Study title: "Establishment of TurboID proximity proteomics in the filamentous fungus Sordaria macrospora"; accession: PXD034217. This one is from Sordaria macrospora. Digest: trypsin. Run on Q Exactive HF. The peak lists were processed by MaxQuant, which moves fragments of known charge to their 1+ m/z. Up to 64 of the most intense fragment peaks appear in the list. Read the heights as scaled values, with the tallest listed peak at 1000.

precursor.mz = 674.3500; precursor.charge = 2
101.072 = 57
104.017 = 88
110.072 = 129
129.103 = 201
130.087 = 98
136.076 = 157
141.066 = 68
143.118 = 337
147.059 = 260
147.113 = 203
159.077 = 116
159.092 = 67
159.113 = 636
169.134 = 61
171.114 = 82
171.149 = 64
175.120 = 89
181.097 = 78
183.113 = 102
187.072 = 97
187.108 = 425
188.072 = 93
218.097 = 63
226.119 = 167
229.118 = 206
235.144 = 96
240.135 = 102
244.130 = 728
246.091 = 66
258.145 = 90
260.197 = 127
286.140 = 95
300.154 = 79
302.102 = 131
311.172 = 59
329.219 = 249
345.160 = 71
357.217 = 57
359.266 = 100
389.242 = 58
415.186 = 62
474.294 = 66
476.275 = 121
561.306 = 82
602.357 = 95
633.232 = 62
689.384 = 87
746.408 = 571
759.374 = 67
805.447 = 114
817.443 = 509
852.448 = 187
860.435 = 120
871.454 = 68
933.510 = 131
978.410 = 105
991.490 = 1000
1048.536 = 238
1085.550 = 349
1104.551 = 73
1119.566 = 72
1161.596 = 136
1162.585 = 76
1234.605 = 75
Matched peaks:
147.113  y1 +K
260.197  y2 +L
359.266  y3 +V
474.294  y4 +D
602.357  y6 +GA
689.384  y7 +S
746.408  y8 +G
817.443  y9 +A
991.490  y10 +C(pam)
1161.596  y12 +GI
187.108  b2 +SV
244.130  b3 +G
357.217  b4 +I
129.103  y1-H2O
130.087  y1-NH3
226.119  b3-H2O
159.113  a2
329.219  a4
143.118  internal GI-CO
159.077  internal AD-CO
171.114  internal GI
187.072  internal AD
218.097  internal C(pam)A-CO
246.091  internal C(pam)A
286.140  internal ADV
345.160  internal GIC(pam)
Potential peptides: {"SVGIC(pam)AGSGADVLK": 0.90}
Formula: C56H98N16O20S
Monoisotopic mass: 1346.6864 Da
Precursor mass error: -0.7 ppm
Intensity explained: 61%
Protein match: Uncharacterized protein (SMACR_06411, A0A8S8ZEP7)
Protein positions: 255-268
Residues whose order the peaks leave open: S1-V2, G9-A10